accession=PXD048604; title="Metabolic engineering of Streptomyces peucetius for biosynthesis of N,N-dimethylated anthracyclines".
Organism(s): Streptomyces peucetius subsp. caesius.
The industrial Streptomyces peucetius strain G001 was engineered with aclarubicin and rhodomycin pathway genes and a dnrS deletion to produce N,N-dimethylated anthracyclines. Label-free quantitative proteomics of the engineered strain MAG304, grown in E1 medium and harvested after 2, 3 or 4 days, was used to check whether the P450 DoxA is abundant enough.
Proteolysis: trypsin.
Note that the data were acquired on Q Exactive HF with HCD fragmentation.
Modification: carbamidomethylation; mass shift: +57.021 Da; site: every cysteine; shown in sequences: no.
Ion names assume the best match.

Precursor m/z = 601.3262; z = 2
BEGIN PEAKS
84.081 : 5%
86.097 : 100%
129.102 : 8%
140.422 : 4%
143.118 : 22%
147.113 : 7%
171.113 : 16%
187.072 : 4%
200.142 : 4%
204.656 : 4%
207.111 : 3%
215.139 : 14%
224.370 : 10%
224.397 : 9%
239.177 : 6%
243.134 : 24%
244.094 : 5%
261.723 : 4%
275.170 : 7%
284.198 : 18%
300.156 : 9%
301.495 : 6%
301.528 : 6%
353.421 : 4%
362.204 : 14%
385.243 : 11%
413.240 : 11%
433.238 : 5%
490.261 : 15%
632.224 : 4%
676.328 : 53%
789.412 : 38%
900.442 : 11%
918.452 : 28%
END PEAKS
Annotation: 147.113 -> y1 +K; 275.170 -> y3 +GA; 362.204 -> y4 +S; 433.238 -> y5 +A; 490.261 -> y6 +G; 676.328 -> y8 +GE; 789.412 -> y9 +I; 918.452 -> y10 +E; 171.113 -> b2 +GL; 284.198 -> b3 +I; 413.240 -> b4 +E; 129.102 -> y1-H2O; 200.142 -> y2-H2O; 900.442 -> y10-H2O; 143.118 -> a2; 385.243 -> a4; 187.072 -> internal-GE; 215.139 -> internal-IE-CO; 243.134 -> internal-IE; 244.094 -> internal-GEG; 300.156 -> internal-EIG; 84.081 -> K-NH3 immonium; 86.097 -> L/I immonium
Proposed sequence: GLIEIGEGASGAK
Confidence: very high, 99%
Modifications: none; Chemical formula: C51H88N14O19; Intensity explained: 88%; Bonds covered: 9 of 12